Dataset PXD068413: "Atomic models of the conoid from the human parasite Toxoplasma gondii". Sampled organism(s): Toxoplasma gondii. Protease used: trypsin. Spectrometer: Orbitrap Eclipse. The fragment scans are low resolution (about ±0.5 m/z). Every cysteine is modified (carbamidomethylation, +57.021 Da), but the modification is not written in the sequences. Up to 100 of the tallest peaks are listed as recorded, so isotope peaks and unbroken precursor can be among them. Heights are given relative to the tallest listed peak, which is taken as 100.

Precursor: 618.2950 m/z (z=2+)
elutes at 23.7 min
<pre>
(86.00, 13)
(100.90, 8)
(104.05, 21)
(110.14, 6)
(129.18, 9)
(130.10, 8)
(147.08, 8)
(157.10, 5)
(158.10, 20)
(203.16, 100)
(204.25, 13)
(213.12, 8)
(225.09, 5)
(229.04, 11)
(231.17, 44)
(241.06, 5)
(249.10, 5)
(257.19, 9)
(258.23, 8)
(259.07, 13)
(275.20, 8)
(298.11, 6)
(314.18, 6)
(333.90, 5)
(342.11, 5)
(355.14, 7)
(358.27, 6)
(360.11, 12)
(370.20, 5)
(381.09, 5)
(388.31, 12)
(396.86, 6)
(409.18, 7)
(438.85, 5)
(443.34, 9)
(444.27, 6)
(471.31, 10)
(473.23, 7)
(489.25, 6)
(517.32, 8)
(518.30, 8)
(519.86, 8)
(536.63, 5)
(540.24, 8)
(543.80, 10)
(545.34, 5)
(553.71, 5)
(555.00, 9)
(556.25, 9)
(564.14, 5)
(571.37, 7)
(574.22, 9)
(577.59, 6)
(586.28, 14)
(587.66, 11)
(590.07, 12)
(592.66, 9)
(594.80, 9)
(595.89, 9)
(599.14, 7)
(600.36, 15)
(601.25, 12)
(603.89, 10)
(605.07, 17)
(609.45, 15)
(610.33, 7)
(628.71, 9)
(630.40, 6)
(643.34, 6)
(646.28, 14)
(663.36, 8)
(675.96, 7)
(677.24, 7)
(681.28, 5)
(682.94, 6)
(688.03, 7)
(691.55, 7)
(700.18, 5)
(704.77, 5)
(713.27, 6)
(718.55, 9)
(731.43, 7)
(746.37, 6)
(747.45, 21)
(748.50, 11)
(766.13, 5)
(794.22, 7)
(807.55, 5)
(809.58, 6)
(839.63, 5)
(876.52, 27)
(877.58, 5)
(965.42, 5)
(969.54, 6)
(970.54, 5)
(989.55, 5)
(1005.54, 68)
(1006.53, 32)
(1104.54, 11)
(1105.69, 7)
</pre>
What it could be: {"MVEETEELQK": "confident"}
Mods: none; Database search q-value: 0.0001; Observed mass: 1234.575 Da; Order not shown by the fragments: none
Identified fragments: Imm-L/I (86.00) | y1-H2O (129.18) | y1 (147.08) | a2 (203.16) | b2-H2O (213.12) | b2 (231.17) | y2-H2O (257.19) | y2 (275.20) | b3-H2O (342.11) | b3 (360.11) | y3 (388.31) | y7(2+) (438.85) | b4-H2O (471.31) | b4 (489.25) | y4 (517.32) | precursor-H2O(2+) (609.45) | y5 (646.28) | y6 (747.45) | y6+i (748.50) | y7 (876.52) | y7+i (877.58) | y8 (1005.54) | y8+i (1006.53) | y9 (1104.54) | y9+i (1105.69)